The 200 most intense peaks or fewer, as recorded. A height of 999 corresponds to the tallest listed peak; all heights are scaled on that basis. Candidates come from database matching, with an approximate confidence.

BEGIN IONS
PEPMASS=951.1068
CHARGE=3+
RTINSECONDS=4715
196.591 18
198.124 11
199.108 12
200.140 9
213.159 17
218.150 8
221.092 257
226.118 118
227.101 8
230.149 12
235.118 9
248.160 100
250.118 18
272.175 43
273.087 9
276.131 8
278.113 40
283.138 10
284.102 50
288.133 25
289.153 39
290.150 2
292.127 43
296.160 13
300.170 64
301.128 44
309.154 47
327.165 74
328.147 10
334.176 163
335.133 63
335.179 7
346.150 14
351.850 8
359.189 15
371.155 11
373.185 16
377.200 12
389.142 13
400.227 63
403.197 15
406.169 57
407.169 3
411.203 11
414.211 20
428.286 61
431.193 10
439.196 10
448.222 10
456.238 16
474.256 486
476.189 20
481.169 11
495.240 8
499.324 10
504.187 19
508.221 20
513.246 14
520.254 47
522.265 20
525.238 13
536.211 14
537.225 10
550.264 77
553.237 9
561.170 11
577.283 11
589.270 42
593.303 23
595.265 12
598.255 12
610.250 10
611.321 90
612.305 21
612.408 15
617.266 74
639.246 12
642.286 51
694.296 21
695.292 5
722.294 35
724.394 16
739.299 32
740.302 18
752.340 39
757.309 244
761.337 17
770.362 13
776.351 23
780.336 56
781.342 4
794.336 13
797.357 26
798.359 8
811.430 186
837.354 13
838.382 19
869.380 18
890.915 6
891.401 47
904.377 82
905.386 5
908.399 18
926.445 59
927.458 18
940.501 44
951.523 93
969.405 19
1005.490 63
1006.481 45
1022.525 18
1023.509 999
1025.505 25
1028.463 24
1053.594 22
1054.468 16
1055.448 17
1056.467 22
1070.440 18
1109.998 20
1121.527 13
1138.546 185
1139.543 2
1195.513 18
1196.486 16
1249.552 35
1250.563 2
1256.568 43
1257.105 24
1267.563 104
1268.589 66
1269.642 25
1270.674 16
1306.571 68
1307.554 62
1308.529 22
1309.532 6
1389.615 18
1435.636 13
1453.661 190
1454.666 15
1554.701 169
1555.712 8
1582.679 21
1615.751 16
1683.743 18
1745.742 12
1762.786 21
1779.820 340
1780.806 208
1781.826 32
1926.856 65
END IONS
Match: GYLWNYGAFPQTWEDPN(+0.98)SIHPETK
Confidence: 0.99
Other contenders: none
Mods: deamidation on N17; Precursor mass error: +2.1 ppm; Intensity explained: 71%; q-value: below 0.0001; Protein match: Inorganic pyrophosphatase (SMACR_00229, A0A8S9A903); Position in protein: 180-203; Species: Sordaria macrospora; Order taken from the database: G1-Y2, N5-Y6, G7-A8, P10-Q11, T23-K24
Peak assignments: 198.124 is PQ-28 internal; 199.108 is PE-28 internal; 221.092 is b2; 226.118 is PQ internal; 227.101 is PE internal; 230.149 is y2-18; 235.118 is HP internal; 248.160 is y2; 250.118 is NY-28 internal; 272.175 is LW-28 internal; 278.113 is NY internal; 288.133 is TW internal; 292.127 is YGA internal; 300.170 is LW internal; 301.128 is WN internal; 309.154 is PQT-18 internal; 327.165 is PQT internal; 328.147 is PET internal; 334.176 is b3; 335.133 is NYG internal; 335.179 is b3 M+1; 359.189 is y3-18; 373.185 is FPQ internal; 377.200 is y3; 406.169 is NYGA internal; 407.169 is NYGA internal M+1; 414.211 is LWN internal; 439.196 is YGAF internal; 456.238 is y4-18; 474.256 is y4; 513.246 is PQTW internal; 520.254 is b4; 550.264 is PN(+0.98)SIH internal; 593.303 is y5-18; 611.321 is y5; 617.266 is b5-17; 642.286 is PQTWE internal; 724.394 is y6; 757.309 is PQTWED internal; 780.336 is b6-17; 781.342 is b6-17 M+1; 797.357 is b6; 798.359 is b6 M+1; 811.430 is y7; 837.354 is b7-17; 908.399 is b8-17; 926.445 is y8; 1005.490 is y9-18; 1006.481 is y9-17; 1023.509 is y9; 1054.468 is b9-18; 1055.448 is b9-17; 1121.527 is y10-17; 1138.546 is y10; 1139.543 is y10 M+1; 1249.552 is y11-18; 1250.563 is y11-18 M+1; 1267.563 is y11; 1435.636 is y12-18; 1453.661 is y12; 1454.666 is y12 M+1; 1554.701 is y13; 1555.712 is y13 M+1; 1762.786 is y15-17; 1779.820 is y15; 1926.856 is y16

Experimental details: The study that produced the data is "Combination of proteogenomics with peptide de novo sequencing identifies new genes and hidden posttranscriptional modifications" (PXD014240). This sample is of Sordaria macrospora origin. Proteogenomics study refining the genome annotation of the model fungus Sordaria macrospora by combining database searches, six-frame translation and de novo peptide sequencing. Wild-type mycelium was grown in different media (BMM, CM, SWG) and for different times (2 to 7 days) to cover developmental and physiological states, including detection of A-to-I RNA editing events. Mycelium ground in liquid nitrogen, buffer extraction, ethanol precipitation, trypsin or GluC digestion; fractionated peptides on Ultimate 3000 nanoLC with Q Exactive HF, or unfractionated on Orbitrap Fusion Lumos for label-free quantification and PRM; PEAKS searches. Sample conditions: strain: R19027 (wild type); genotype: wild type; genome: PRJNA391581; material: mycelium; time: 7 days; medium: BMM liquid medium; method: trypsin digestion, pH 8. The peptides result from digestion with trypsin.